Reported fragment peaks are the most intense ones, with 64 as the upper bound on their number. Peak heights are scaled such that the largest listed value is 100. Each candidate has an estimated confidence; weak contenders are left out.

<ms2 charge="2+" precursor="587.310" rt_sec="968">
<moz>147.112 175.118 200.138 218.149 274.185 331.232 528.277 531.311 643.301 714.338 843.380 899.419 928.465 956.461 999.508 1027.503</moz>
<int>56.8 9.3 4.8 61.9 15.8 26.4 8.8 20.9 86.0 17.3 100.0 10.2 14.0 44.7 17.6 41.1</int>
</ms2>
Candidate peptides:
#1 PEKDMIELAK | 55%
Interpreted peaks:
- y1, 147.112
- y2-H2O, 200.138
- y2, 218.149
- y3, 331.232
- b6, 714.338
- b7, 843.380
- a8, 928.465
- b8, 956.461
- a9, 999.508
- b9, 1027.503

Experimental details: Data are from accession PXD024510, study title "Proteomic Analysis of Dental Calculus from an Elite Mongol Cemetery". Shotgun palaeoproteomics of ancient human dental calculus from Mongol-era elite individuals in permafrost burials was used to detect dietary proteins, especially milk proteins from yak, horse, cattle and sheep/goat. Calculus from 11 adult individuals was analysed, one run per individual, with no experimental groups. Dental calculus demineralised and proteins extracted by SP3 modified for calculus, trypsin digestion; nanoLC on C18 HSS T3 column, Q Exactive or Q Exactive HF, data-dependent top-12 HCD. Sample details: organism: Homo sapiens; material: dental calculus (archaeological); extract: SP3 protein extraction, trypsin digest. Peptides were produced with trypsin as the protease.